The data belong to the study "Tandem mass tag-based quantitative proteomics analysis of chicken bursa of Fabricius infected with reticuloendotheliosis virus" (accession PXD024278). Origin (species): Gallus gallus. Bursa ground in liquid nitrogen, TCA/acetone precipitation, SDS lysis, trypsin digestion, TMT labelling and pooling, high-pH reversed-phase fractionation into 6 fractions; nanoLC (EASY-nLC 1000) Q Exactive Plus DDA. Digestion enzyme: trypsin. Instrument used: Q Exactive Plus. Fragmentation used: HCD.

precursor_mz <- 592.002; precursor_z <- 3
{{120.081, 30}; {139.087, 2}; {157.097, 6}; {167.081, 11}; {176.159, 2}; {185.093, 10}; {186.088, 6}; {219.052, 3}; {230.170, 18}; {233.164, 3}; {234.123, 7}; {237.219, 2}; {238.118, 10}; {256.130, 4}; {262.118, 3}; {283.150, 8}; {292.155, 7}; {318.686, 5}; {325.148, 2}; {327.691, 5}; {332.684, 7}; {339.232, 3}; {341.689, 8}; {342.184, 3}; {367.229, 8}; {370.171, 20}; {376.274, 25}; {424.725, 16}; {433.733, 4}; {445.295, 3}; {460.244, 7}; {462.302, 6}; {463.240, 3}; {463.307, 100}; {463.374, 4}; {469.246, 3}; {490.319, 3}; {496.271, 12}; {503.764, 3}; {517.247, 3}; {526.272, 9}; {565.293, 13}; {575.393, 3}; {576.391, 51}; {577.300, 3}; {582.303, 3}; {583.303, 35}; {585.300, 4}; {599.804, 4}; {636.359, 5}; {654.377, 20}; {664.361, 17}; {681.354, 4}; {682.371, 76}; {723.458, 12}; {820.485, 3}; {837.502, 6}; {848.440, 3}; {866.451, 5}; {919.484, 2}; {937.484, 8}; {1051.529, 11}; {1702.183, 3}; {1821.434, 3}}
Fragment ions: 376.274 = y1 +K(tmt); 463.307 = y2 +S; 576.391 = y3 +L; 723.458 = y4 +F; 837.502 = y5 +N; 367.229 = b1 +(tmt)-H; 496.271 = b2 +E; 583.303 = b3 +S; 292.155 = b3++; 682.371 = b4 +V; 341.689 = b4++; 866.451 = b6 +PS; 433.733 = b6++; 937.484 = b7 +A; 469.246 = b7++; 1051.529 = b8 +N; 526.272 = b8++; 599.804 = b9++ +F; 445.295 = y2-H2O; 565.293 = b3-H2O; 283.150 = b3-H2O++; 664.361 = b4-H2O; 332.684 = b4-H2O++; 848.440 = b6-H2O; 424.725 = b6-H2O++; 919.484 = b7-H2O; 460.244 = b7-H2O++; 339.232 = a1; 654.377 = a4; 157.097 = int PS-CO; 167.081 = int PS-H2O; 185.093 = int PS; 186.088 = int AN; 234.123 = int NF-CO; 238.118 = int PSA-H2O; 256.130 = int PSA; 262.118 = int NF; 370.171 = int PSAN; 120.081 = imm. F; 230.170 = intact tag
Match: (tmt)-HESVPSANFLSK(tmt)
Est. probability: 99%
Molecular formula: C74[13C]8H130N18[15N]2O23
Theoretical neutral mass: 1772.9827 Da
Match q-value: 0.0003
Order taken from the database: P5-S6